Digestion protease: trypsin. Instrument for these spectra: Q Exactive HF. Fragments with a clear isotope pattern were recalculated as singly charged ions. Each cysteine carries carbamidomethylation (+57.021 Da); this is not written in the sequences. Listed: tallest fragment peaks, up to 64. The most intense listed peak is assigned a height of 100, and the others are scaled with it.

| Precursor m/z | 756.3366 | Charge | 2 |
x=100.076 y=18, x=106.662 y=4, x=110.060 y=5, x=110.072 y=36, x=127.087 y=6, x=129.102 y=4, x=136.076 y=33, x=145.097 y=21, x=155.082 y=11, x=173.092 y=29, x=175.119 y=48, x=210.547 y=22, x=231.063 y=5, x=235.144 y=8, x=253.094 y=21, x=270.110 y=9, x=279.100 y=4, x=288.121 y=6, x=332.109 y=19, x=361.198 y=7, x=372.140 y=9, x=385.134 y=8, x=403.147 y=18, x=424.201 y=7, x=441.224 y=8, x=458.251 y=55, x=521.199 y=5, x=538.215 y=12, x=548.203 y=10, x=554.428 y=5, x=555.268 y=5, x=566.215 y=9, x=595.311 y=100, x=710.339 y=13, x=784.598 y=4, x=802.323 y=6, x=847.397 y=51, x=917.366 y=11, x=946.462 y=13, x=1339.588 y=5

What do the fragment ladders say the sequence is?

The precursor ion at m/z 756.3366 carries charge 2+, so its neutral mass is 1510.659 Da.

y series | from C-terminus | start H2O + H+ (19.018):
y1 175.119: +156.101 = R
y2 361.198: +186.079 = W
y3 458.251: +97.053 = P
y4 595.311: +137.060 = H
y5 710.339: +115.028 = D
y6 847.397: +137.058 = H
y7 946.462: +99.065 = V
y? 1339.588: +393.126 = an unresolved gap
Mass difference, last y ion to MH+: 172.08 = tentatively A + T, order unknown

The b ladder begins at 1.007 (a proton) and is read from the N-terminus:
b2 173.092: +172.085 = tentatively A + T, order unknown
b3 288.121: +115.029 = D
b4 403.147: +115.026 = D
b5 566.215: +163.068 = Y
b? 917.366: +351.151 = an unresolved gap

Partial sequence: [gap 172.085]DDYVHDHPWR.

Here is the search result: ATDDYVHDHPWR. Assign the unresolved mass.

The gap of 172.085 is AT, calculated 172.085.
Calculated mass 1510.659 Da; observed 1510.659 Da.

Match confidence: confident
Labelled peaks: 110.072 = H immonium, 136.076 = Y immonium, 145.097 = a_2, 155.082 = b_2-H2O, 173.092 = b_2, 175.119 = y_1, 231.063 = DD internal, 253.094 = HD internal, 270.110 = b_3-H2O, 279.100 = DY internal, 288.121 = b_3, 332.109 = TDD internal, 361.198 = y_2, 385.134 = b_4-H2O, 403.147 = b_4, 424.201 = y_6++, 441.224 = y_3-NH3, 458.251 = y_3, 538.215 = a_5, 548.203 = b_5-H2O, 555.268 = y_8++, 566.215 = b_5, 595.311 = y_4, 710.339 = y_5, 847.397 = y_6, 917.366 = b_8, 946.462 = y_7, 1339.588 = y_10